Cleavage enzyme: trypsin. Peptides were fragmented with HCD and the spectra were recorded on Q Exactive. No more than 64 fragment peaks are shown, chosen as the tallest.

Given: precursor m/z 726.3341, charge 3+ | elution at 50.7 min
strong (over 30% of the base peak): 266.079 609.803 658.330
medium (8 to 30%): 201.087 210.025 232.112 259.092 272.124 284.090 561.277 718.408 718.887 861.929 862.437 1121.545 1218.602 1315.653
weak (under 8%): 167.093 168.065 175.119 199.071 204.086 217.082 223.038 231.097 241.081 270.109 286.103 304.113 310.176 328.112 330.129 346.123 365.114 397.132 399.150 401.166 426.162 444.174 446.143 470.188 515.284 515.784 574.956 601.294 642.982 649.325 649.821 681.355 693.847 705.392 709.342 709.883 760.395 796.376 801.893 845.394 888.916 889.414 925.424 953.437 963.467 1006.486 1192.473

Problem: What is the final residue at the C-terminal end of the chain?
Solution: Lysine [K].

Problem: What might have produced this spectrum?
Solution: AAEESSESAPPPVEDENKYK
Chance of being right: 99%

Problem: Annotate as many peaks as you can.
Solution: 658.330 y11^2; 609.803 y10^2; 1315.653 y11; 1218.602 y10; 1121.545 y9; 272.124 b3; 259.092 int EE; 561.277 y9^2; 201.087 int AE; 286.103 int ESS-H2O; 925.424 y7; 199.071 int ES-H2O; 241.081 int EE-H2O; 310.176 y2; 889.414 y16^2 13C; 330.129 int AEE; 649.821 y11-NH3^2; 217.082 int ES; 888.916 y16^2; 845.394 y15^2; 346.123 int EES; 401.166 b4; 693.847 y12^2; 231.097 int EE-CO; 328.112 int EES-H2O; 796.376 y6; 1006.486 y8-H2O; 304.113 int ESS; 649.325 y11-H2O^2; 953.437 y17^2; 681.355 y5; 601.294 y10-NH3^2; 470.188 b5-H2O

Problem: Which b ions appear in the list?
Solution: b3 and b4.

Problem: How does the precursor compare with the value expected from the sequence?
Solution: Calculated m/z: 726.3342; error: -0.1 ppm.

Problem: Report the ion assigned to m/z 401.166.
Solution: m/z 401.166, ion b4, the first 4 residues (AAEE), charge 1+.